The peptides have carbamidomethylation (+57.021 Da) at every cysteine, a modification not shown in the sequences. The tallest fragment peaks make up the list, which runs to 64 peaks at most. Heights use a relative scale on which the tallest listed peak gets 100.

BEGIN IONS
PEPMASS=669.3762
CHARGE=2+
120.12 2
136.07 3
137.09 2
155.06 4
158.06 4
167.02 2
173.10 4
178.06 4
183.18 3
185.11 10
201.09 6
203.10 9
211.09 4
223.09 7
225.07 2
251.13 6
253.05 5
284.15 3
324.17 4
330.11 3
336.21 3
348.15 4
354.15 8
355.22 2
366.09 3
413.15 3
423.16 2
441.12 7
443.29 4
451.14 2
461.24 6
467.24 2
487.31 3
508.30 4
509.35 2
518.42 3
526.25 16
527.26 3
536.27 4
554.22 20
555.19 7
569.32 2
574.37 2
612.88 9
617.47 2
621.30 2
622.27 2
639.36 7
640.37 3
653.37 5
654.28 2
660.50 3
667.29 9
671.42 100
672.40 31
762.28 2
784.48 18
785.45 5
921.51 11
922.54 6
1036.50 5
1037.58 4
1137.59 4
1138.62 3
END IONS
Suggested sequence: LSTDHIPILYR[Label:13C(6)15N(4)] (confidence 99%)
Elemental formula: C55[13C]6H98N12[15N]4O17
Theoretical neutral mass: 1336.7379 Da
Precursor mass error: -0.0 ppm
Bonds covered: 10 of 10
Organism: Homo sapiens
Neutral mass: 1336.738 Da
Peak assignments: 185.11 (y1 +R[Label:13C(6)15N(4)]), 348.15 (y2 +Y), 461.24 (y3 +L), 574.37 (y4 +I), 671.42 (y5 +P), 336.21 (y5++), 784.48 (y6 +I), 921.51 (y7 +H), 1036.50 (y8 +D), 1137.59 (y9 +T), 569.32 (y9++), 612.88 (y10++ +S), 201.09 (b2 +LS), 554.22 (b5 +TDH), 667.29 (b6 +I), 167.02 (y1-H2O), 330.11 (y2-H2O), 443.29 (y3-H2O), 653.37 (y5-H2O), 183.18 (b2-H2O), 284.15 (b3-H2O), 536.27 (b5-H2O), 173.10 (a2), 526.25 (a5), 639.36 (a6), 136.07 (imm Y), 555.19 (b5 iso1), 672.40 (y5 iso1), 785.45 (y6 iso1), 922.54 (y7 iso1), 1037.58 (y8 iso1), 1138.62 (y9 iso1)

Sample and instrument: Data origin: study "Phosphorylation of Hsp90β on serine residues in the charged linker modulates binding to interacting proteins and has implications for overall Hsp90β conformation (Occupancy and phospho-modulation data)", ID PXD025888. Species sampled: Homo sapiens. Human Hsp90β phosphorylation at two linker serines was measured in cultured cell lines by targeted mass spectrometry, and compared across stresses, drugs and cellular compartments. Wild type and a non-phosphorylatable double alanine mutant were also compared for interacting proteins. MS instrument: Orbitrap Fusion. Fragment m/z values are accurate only to about 0.5.